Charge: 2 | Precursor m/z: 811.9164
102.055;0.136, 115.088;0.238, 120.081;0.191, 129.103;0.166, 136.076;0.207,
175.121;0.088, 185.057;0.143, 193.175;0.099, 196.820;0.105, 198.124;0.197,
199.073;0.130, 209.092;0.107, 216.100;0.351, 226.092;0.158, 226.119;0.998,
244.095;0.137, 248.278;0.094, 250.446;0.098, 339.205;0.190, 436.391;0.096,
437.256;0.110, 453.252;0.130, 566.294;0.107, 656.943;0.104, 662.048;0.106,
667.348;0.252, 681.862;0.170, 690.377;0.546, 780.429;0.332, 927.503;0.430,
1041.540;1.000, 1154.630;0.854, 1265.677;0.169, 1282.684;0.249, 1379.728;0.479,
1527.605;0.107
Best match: NEPQINFLTEYVR (prob. 99%)
PTMs: none
Molecular formula: C73H111N19O23
Error: +5.1 ppm
Backbone bonds with an ion: 10 of 12
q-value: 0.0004
Stretches of unproven order: N1-E2, Y11-V12
Ion assignments:
1041.540 y_8
226.119 internal PQ
1154.630 y_9
690.377 y_11++
1379.728 y_11
927.503 y_7
216.100 a_2
780.429 y_6
667.348 y_5
1282.684 y_10
136.076 imm Y
198.124 internal PQ-CO
120.081 imm F
339.205 internal PQI
681.862 y_11-NH3++
1265.677 y_10-NH3
244.095 b_2
102.055 imm E
453.252 internal PQIN
437.256 y_3
566.294 y_4
175.121 y_1

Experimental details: Sample species: Saccharomyces cerevisiae. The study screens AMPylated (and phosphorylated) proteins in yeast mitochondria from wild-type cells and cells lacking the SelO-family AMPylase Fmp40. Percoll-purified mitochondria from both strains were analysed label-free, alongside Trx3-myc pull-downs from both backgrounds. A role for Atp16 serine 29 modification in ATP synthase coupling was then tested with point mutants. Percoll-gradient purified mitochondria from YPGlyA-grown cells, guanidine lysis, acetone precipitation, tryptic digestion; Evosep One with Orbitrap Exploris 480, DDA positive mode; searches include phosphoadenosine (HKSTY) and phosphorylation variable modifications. Recorded for this sample: material: mitochondria; genotype: fmp40 deletion; method: Orbitrap Exploris 480, DDA positive mode. The peptides result from digestion with trypsin. Fragmented by HCD.